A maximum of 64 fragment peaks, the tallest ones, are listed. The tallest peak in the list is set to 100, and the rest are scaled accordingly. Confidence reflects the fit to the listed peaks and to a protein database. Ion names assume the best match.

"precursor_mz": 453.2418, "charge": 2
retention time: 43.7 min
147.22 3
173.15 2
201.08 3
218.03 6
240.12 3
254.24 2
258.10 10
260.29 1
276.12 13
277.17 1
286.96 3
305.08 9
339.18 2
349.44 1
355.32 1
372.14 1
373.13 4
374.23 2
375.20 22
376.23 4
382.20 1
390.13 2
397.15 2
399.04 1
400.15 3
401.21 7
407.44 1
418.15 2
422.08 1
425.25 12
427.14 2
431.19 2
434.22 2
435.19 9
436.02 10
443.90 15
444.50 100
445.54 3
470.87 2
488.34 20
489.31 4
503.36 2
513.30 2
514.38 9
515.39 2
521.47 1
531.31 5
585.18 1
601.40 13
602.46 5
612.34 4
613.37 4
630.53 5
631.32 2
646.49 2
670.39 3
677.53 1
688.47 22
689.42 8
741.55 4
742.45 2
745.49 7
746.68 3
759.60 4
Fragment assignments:
y1: 147.22
b2: 218.03
y2-H2O: 258.10
y2: 276.12
b3: 305.08
y3: 375.20
y3 M+1: 376.23
b4-H2O: 400.15
b4: 418.15
p-H2O++: 444.50
y4: 488.34
y4 M+1: 489.31
b5-H2O: 513.30
b5: 531.31
y5: 601.40
b6-H2O: 612.34
y6-H2O: 670.39
y6: 688.47
y6 M+1: 689.42
y7: 745.49
y7 M+1: 746.68
Top candidate: C[Carbamidomethyl]GSLLVEK 99%
Monoisotopic mass: 904.4688 Da
Intensity explained: 65%
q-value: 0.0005
Protein match: DNA topoisomerase 1 (topA, A0A7V9Z4R7)
Species: Thermaerobacillus caldiproteolyticus

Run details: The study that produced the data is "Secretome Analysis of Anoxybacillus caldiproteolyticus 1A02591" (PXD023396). The analysed material came from Thermaerobacillus caldiproteolyticus. Sample conditions: strain: 1A02591; material: culture supernatant (secretome); medium: casein medium (0.3% casein, 0.2% yeast extract, artificial seawater, pH 7.5); time: 12 h growth at 55°C; extract: TCA/acetone precipitated proteins, trypsin digest; genome: JAEILW000000000. Digestion of the proteins employed trypsin. Spectra were recorded on LTQ Orbitrap Elite using CID fragmentation. Fragment masses are of low resolution, good to about 0.5 m/z.